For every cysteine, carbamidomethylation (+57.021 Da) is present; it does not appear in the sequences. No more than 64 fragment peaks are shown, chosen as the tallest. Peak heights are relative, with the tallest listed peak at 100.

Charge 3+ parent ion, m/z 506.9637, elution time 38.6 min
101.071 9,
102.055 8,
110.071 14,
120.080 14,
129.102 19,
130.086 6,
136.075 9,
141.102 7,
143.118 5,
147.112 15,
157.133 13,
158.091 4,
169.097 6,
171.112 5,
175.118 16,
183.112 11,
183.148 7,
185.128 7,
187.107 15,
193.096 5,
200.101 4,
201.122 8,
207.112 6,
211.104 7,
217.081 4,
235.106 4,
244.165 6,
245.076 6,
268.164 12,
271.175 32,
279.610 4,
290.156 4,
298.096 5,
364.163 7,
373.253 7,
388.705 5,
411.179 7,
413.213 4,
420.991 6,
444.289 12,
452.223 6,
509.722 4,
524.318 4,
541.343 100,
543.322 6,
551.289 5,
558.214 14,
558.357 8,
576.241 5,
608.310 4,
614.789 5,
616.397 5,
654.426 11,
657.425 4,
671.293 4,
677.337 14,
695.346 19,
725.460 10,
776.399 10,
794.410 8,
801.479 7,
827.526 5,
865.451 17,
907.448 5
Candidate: VGHASVGSVALPAVVR (confident, 99%)
Modifications: none
Monoisotopic mass: 1517.8678 Da
Error: +1.0 ppm
Share of listed intensity explained: 62%
Bonds covered: 10 of 15
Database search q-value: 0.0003
Order not shown by the fragments: V1-S5
Matched peaks:
ion	m/z
y5	541.343
y5++	271.175
b8	695.346
a2	129.102
b10	865.451
y1	175.118
int. SV	187.107
imm H	110.071
b8-H2O	677.337
int. AL-CO	157.133
int. PAV	268.164
y4	444.289
y6	654.426
b9-H2O	776.399
y7	725.460
b9	794.410
int. PA-CO	141.102
int. AL	185.128
y3	373.253
int. PA	169.097
b5	452.223
b6	551.289
int. VA-CO	143.118
b9-H2O++	388.705
int. VA	171.112
b7	608.310
y5-NH3	524.318
y1-NH3	158.091

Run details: Source species: Actinia fragacea. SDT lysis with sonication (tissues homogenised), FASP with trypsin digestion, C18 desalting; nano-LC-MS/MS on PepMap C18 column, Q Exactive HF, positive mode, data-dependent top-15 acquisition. Protein digestion was performed with trypsin. Mass spectrometer used: Q Exactive HF.